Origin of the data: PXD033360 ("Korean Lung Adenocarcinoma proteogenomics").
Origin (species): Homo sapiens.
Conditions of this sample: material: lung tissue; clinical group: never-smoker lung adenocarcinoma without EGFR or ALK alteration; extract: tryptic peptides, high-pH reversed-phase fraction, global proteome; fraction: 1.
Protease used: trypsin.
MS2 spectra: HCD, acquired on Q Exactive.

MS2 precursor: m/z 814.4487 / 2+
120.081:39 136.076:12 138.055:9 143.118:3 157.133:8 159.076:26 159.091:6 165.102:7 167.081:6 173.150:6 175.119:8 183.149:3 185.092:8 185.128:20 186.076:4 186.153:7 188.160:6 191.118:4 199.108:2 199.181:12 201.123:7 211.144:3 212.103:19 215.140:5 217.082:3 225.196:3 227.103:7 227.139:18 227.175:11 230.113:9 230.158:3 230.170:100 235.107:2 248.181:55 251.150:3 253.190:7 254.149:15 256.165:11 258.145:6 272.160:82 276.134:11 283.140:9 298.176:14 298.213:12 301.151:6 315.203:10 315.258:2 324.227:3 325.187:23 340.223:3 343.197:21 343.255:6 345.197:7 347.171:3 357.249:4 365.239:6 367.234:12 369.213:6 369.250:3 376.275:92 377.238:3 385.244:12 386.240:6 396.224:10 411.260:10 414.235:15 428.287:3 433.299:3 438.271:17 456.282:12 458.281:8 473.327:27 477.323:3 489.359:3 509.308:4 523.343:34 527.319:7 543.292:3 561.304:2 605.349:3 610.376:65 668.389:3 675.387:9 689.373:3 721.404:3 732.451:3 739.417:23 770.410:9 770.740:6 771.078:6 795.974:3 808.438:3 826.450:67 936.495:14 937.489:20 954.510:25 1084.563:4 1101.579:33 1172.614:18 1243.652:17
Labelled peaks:
| m/z | ion |
|---|---|
| 120.08 | imm. F |
| 157.13 | internal AL-28 |
| 159.08 | b2 |
| 185.13 | internal AL |
| 199.18 | internal LL-28 |
| 217.08 | internal SE |
| 227.18 | internal LL |
| 230.17 | tag ion |
| 235.11 | internal SF |
| 254.15 | b3-18 |
| 256.17 | internal LAA |
| 272.16 | b3 |
| 276.13 | internal FQ |
| 298.21 | internal ALL |
| 347.17 | internal AFQ |
| 357.25 | a4 |
| 367.23 | b4-18 |
| 369.25 | internal ALLA |
| 376.28 | y1 |
| 385.24 | b4 |
| 428.29 | a5 |
| 438.27 | b5-18 |
| 456.28 | b5 |
| 509.31 | b6-18 |
| 523.34 | y2 |
| 527.32 | b6 |
| 610.38 | y3 |
| 721.40 | y4-18 |
| 739.42 | y4 |
| 808.44 | y5-18 |
| 826.45 | y5 |
| 936.50 | y6-18 |
| 937.49 | y6-17 |
| 954.51 | y6 |
| 1101.58 | y7 |
| 1172.61 | y8 |
| 1243.65 | y9 |
Rank 1: SALLAAFQSESFK(tmt) (very strong, 99%)
Calculated mass: 1626.8820 Da
Share of listed intensity explained: 63%
Bonds covered: 11 of 12
From protein: Protein DOP1B (DOP1B, Q9Y3R5)
Residues the ladder does not order: S1-A2